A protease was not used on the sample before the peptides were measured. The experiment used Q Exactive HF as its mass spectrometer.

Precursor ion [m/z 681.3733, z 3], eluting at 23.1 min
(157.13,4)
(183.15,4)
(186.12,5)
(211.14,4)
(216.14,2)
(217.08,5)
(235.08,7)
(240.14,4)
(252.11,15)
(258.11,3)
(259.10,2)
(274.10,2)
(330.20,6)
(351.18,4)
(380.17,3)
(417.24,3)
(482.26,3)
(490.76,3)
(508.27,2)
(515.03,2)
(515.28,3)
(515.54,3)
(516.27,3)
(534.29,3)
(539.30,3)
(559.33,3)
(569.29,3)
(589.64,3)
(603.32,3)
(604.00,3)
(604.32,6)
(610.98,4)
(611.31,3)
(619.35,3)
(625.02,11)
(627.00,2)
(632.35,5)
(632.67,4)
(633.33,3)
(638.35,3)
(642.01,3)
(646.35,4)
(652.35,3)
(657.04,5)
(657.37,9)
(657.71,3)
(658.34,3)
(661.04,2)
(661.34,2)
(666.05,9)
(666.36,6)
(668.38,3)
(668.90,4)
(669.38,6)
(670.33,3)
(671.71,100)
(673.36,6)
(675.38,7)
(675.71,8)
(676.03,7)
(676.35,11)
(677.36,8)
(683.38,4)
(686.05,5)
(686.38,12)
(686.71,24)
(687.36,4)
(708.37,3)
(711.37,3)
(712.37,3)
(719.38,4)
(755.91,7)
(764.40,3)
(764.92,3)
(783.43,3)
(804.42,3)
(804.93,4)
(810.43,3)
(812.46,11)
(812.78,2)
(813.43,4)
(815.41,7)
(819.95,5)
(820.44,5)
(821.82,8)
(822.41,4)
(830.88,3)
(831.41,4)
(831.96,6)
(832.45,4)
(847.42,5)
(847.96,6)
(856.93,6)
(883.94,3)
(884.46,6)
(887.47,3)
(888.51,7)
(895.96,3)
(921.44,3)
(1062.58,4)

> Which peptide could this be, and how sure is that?
NHQKISSGKSSPFKVSPLT
Match probability: 0.99
Other contenders: none found

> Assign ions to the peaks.
y3 = 330.20 | y4 = 417.24 | y8 = 888.51 | y10 = 1062.58 | y14 2+ = 711.37 | y16 2+ = 831.96 | b2 = 252.11 | b3 = 380.17 | b4 = 508.27 | b6 = 708.37 | b9 2+ = 490.76 | b10 2+ = 534.29 | b15 2+ = 813.43 | b2-NH3 = 235.08 | b5-NH3 = 604.32 | b9-NH3 2+ = 482.26 | b11-NH3 2+ = 569.29 | b15-H2O 2+ = 804.42 | b15-NH3 2+ = 804.93 | b16-H2O 2+ = 847.96 | precursor-H2O 3+ = 675.38 | precursor-NH3 3+ = 675.71

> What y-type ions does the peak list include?
y3, y4, y8, y10, y14 and y16.

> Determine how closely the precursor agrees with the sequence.
Calculated m/z: 681.3725; error: +1.2 ppm.

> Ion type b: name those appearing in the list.
b2, b3, b4, b6, b9, b10 and b15.

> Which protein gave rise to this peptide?
Caveolae-associated protein 2 (CAVIN2, O95810), residues 278 to 296.